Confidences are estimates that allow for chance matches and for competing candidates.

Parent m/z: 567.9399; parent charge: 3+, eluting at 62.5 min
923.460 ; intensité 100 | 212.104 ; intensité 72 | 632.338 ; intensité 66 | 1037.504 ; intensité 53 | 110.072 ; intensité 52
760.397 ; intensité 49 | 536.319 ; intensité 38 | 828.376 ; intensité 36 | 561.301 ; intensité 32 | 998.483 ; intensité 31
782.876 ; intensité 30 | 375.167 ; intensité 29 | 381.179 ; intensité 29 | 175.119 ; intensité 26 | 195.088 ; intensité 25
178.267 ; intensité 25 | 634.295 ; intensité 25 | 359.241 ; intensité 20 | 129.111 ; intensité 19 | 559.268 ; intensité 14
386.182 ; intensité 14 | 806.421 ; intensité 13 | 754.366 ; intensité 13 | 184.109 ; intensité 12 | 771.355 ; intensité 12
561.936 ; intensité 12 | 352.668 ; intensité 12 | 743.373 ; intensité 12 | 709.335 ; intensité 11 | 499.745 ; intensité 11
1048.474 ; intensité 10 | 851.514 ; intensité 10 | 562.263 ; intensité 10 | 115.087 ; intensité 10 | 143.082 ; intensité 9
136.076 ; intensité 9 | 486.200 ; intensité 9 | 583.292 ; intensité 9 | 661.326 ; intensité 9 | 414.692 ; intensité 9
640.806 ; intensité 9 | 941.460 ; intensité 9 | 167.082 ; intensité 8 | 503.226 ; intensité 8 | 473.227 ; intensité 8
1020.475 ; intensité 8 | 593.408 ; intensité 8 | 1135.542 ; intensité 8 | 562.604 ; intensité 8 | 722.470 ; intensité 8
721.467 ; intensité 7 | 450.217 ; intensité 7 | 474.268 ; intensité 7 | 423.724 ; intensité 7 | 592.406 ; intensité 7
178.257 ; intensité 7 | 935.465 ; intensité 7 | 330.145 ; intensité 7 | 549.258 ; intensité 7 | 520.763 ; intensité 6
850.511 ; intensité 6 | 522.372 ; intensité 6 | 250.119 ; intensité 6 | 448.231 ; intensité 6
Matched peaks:
- imm. H, 110.072
- y7+, 828.376
- y9+, 998.483
- y14++, 782.876
- b7++, 381.179
- y1+, 175.119
- b2+, 195.088
- y5+, 634.295
- y4-H2O+, 559.268
- y6++, 386.182
- y13++, 754.366
- y6+, 771.355
- precursor-H2O+++, 561.936
- b6++, 352.668
- y9++, 499.745
- precursor-NH3+++, 562.263
- y12++, 661.326
- y7++, 414.692
- y8+, 941.460
- y10+, 1135.542
- b5-H2O+, 549.258
- y3+, 448.231
Candidate: HGWSVHGIGHGEWSR
Confidence in the match: 0.99
Other contenders: none
Modifications: none | Explained intensity: 34% | Organism: Rhizobium etli | Residues whose order the peaks leave open: S4-V5, G11-E12, W13-S14

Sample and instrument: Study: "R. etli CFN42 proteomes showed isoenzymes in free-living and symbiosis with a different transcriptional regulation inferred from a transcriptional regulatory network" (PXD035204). Organism(s): Rhizobium etli CFN 42. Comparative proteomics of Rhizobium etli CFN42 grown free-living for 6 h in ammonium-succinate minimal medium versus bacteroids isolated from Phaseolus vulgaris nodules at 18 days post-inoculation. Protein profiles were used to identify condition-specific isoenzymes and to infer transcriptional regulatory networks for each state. The digestion used trypsin. Spectra were acquired by HCD fragmentation; the instrument was LTQ.